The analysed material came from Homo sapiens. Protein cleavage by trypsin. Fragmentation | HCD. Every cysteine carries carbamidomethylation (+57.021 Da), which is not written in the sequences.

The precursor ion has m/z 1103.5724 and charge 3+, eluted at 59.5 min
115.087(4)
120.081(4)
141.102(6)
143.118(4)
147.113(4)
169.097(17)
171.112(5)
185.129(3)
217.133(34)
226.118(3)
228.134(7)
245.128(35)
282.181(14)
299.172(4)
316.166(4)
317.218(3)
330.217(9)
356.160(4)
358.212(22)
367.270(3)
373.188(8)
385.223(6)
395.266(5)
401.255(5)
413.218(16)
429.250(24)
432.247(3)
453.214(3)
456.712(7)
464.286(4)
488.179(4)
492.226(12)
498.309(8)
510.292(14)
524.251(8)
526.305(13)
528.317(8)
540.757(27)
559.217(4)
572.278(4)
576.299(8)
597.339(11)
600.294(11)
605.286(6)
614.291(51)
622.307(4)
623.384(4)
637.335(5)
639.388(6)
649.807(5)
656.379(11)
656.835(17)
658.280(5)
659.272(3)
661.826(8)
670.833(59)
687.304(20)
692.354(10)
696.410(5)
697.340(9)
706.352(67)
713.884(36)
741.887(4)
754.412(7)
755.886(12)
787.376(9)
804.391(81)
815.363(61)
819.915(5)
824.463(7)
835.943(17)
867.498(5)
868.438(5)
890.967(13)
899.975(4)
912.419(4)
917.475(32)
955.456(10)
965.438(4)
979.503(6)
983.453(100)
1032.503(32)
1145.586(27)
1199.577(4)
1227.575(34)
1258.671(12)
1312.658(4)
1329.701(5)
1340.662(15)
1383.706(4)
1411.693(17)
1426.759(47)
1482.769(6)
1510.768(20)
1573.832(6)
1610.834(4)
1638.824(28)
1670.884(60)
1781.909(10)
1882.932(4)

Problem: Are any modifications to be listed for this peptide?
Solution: No, none.

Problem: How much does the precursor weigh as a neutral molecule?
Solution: Applying (m/z − 1.00728) × 3 yields 3307.695 Da.

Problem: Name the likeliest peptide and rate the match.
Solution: RTGGAEDGAPAPFIAVQPFPALLDLPMGSDAVK 0.99

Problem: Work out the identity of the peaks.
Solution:
b11+	983.453
y8+	804.391
b15++	706.352
b9+	815.363
y16+	1670.884
b14++	670.833
b13++	614.291
y14+	1426.759
y14++	713.884
internal-PF	245.128
internal-PF-CO	217.133
b13+	1227.575
y9+	917.475
y10+	1032.503
b17+	1638.824
y11+	1145.586
b12++	540.757
internal-APFI	429.250
internal-PFI	358.212
b7+	687.304
b16+	1510.768
internal-AP	169.097
y16++	835.943
b15+	1411.693
internal-PAPF	413.218
b14+	1340.662
internal-PALLD	510.292
internal-PAL	282.181
y17-H2O++	890.967
internal-PAPFI	526.305
y12+	1258.671
b16++	755.886
b11++	492.226
internal-PAPFIA	597.339
internal-PFIAVQ	656.379
a11+	955.456
y17-NH3+	1781.909
b15-H2O++	697.340
internal-QPF	373.188
b14-H2O++	661.826
internal-PFIAV	528.317
y6+	576.299
internal-VQ	228.134
b10++	456.712
internal-AP-CO	141.102
b13-H2O++	605.286
y15+	1573.832
internal-PFPALL	639.388
a16+	1482.769
internal-AV	171.112
b17++	819.915
internal-PALL	395.266
b18++	868.438
y13+	1329.701
a17+	1610.834
b6+	572.278
internal-AV-CO	143.118
a13+	1199.577
internal-PMGSD	488.179
b11-H2O+	965.438
internal-AVQ	299.172
y17++	899.975
internal-APF	316.166
a14+	1312.658
imm(F)	120.081
b19+	1882.932
b10+	912.419
internal-PMGSDA	559.217
a15+	1383.706
y1+	147.113
internal-IA	185.129
y3+	317.218
y4+	432.247
internal-QP	226.118

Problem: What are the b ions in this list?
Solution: b6, b7, b9, b10, b11, b12, b13, b14, b15, b16, b17, b18 and b19.